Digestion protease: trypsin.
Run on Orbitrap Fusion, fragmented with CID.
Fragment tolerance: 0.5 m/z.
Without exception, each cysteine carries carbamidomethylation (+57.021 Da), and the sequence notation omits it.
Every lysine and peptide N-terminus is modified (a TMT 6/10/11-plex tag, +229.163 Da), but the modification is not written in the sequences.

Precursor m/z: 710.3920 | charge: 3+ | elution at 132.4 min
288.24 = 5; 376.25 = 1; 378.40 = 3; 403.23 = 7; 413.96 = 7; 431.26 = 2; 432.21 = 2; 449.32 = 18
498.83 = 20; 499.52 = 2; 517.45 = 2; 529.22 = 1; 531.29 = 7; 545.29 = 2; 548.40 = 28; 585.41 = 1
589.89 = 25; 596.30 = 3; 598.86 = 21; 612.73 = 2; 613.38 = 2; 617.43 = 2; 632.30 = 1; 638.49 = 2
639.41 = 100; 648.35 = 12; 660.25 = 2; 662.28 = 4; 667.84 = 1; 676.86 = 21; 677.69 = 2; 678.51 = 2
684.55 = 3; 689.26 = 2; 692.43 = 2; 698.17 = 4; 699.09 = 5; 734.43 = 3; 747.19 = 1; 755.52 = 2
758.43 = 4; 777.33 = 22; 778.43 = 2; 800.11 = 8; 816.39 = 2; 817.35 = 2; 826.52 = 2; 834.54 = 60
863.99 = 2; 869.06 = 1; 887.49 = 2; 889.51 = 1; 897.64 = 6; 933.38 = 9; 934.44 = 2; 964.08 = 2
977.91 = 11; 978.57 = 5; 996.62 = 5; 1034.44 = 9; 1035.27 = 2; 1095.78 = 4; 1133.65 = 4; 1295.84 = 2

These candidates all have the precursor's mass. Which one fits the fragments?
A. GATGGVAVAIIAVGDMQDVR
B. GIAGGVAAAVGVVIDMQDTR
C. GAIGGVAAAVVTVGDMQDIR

Option C: GAIGGVAAAVVTVGDMQDIR. A count of matched b and y ions gives 3 for A, 8 for B and 18 for C.

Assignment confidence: almost certain
Peak annotations: y2 at 288.24 | y3 at 403.23 | b9^2 at 449.32 | b10^2 at 498.83 | y4 at 531.29 | b11^2 at 548.40 | b12-H2O^2 at 589.89 | b12^2 at 598.86 | b13-H2O^2 at 639.41 | b13^2 at 648.35 | y5 at 662.28 | b14^2 at 676.86 | b6 at 684.55 | b15^2 at 734.43 | y6 at 777.33 | y6 M+1 at 778.43 | b16^2 at 800.11 | y7-H2O at 816.39 | y7-H2O M+1 at 817.35 | b8 at 826.52 | y7 at 834.54 | b9 at 897.64 | y8 at 933.38 | y8 M+1 at 934.44 | b19^2 at 977.91 | b10 at 996.62 | y9 at 1034.44 | y9 M+1 at 1035.27 | b11 at 1095.78 | y10 at 1133.65 | b13 at 1295.84